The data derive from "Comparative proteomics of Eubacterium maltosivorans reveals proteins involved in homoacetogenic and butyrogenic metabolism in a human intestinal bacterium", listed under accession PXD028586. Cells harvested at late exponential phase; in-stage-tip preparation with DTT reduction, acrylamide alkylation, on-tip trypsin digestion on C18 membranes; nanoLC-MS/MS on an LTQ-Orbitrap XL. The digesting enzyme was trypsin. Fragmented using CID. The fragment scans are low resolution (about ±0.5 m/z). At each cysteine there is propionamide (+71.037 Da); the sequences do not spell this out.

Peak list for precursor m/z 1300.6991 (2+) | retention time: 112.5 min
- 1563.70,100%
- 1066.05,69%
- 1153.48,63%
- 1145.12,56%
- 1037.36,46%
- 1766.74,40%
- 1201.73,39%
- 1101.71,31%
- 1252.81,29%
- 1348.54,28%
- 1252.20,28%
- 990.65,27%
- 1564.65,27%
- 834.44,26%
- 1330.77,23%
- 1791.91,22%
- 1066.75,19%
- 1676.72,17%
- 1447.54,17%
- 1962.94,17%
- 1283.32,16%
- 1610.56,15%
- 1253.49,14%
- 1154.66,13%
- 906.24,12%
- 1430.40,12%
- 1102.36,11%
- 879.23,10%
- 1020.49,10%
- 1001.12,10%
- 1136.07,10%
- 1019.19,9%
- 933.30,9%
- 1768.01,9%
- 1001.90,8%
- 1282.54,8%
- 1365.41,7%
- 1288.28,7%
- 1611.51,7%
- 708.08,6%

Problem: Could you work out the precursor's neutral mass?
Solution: 2599.384 Da, the result of (m/z minus 1.00728) times 2.

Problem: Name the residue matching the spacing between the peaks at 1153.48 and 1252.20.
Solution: The interval measures 98.72 and matches valine (V), residue mass 99.07.

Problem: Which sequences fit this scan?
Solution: VVISAPAGNDLPTIVYGVNEETLTK - 99%

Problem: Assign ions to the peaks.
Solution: y7 = 834.44, y8 = 933.30, y9 = 990.65, y10 = 1153.48, y11 = 1252.20, y12 = 1365.41, y14 = 1563.70, y15 = 1676.72, y16 = 1791.91, y18 = 1962.94, y20^2 = 1066.05, y21^2 = 1101.71, y22^2 = 1145.12, y23^2 = 1201.73, b11 = 1037.36, b14 = 1348.54, b15 = 1447.54, b16 = 1610.56, b18 = 1766.74, y22-H2O^2 = 1136.07, b10-H2O = 906.24, b11-NH3 = 1020.49, b14-H2O = 1330.77, y10 13C = 1154.66, y14 13C = 1564.65, b16 13C = 1611.51